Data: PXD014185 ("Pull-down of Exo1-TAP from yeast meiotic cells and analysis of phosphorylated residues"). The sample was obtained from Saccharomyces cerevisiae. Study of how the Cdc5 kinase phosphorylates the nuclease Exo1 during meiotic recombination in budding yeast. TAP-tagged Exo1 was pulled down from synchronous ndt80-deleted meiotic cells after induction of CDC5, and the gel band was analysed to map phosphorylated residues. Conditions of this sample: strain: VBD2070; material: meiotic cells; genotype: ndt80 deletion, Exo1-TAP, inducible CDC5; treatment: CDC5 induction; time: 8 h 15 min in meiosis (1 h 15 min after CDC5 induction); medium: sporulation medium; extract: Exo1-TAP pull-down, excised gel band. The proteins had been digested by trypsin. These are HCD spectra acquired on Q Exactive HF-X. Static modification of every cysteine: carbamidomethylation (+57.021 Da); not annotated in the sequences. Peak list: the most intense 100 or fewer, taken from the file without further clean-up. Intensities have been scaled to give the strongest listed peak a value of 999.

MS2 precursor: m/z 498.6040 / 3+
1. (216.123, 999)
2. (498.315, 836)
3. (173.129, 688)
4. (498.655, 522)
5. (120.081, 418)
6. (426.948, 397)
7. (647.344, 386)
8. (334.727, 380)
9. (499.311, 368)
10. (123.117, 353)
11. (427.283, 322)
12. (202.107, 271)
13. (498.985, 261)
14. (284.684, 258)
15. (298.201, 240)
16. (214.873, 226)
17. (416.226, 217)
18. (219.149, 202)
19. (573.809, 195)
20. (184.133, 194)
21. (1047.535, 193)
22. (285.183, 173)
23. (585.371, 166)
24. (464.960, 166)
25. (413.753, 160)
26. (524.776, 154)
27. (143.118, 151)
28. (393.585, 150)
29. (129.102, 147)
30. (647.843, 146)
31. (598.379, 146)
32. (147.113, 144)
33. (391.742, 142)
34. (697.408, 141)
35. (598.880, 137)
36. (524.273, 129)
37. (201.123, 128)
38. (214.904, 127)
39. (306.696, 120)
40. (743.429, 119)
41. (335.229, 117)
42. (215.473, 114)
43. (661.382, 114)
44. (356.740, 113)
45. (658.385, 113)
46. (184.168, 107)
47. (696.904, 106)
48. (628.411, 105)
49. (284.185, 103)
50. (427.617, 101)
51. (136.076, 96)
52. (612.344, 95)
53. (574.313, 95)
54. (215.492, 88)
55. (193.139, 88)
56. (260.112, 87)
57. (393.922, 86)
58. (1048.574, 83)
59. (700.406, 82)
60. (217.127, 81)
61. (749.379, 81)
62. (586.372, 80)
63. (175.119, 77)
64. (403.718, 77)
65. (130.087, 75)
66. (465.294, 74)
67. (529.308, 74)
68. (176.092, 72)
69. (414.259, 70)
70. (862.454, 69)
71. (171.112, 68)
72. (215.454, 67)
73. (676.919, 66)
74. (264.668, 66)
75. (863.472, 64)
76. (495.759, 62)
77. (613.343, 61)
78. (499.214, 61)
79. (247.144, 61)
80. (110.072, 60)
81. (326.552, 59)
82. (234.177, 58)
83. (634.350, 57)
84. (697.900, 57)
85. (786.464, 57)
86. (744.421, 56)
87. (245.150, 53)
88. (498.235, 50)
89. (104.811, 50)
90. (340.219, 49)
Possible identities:
  SIFVGQLDKETTR [secure, 99%]
PTMs: none | Elemental formula: C65H108N18O22 | Monoisotopic mass: 1492.7886 Da | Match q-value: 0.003 | Source protein: Meiotic activator RIM4 (RIM4, P38741) | Location: 347-359 | Species: Saccharomyces cerevisiae
Peak annotations:
imm F 120.08
a2 173.13
y1 175.12
b2 201.12
y8++ 495.76
y9++ 524.27
y9++ 13C 524.78
y10++ 573.81
y10++ 13C 574.31
y5 634.35
y11++ 647.34
y11++ 13C 647.84
y6 749.38
y7 862.45
y9 1047.54